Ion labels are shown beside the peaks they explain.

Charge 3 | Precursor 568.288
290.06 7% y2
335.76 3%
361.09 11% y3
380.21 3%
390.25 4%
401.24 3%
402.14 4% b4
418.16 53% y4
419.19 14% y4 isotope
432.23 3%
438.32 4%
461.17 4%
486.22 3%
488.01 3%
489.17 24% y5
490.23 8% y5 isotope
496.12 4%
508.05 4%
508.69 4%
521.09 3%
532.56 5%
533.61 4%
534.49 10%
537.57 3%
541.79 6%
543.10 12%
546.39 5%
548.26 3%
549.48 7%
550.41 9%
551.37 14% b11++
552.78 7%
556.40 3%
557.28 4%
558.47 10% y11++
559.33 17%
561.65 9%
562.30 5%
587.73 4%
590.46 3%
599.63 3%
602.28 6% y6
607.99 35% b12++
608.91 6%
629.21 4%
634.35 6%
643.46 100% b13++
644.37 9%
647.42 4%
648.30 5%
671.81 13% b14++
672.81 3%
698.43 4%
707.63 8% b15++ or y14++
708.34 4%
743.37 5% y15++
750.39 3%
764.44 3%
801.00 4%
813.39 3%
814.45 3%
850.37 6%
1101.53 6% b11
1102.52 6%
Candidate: GC[Carbamidomethyl]AIADTELGLLAGADR (confident, 99%)
Molecular formula: C70H119N21O26S; Matched intensity: 57%; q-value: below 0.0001; From protein: 2-isopropylmalate synthase (leuA, A0AAC9QT71); Protein positions: 249-265; Precursor neutral mass: 1701.842 Da

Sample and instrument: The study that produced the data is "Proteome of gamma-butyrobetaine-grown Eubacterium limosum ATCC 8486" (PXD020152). The origin of the sample is Eubacterium limosum. Recorded for this sample: strain: ATCC 8486; genome: CP019962.1; material: cells; treatment: gamma-butyrobetaine as growth substrate; dose: 50 mM; medium: defined anaerobic low salt medium. The proteins underwent trypsin digestion. Spectra were acquired on Orbitrap Fusion. Fragments were measured at unit resolution, so match them within 0.5 m/z.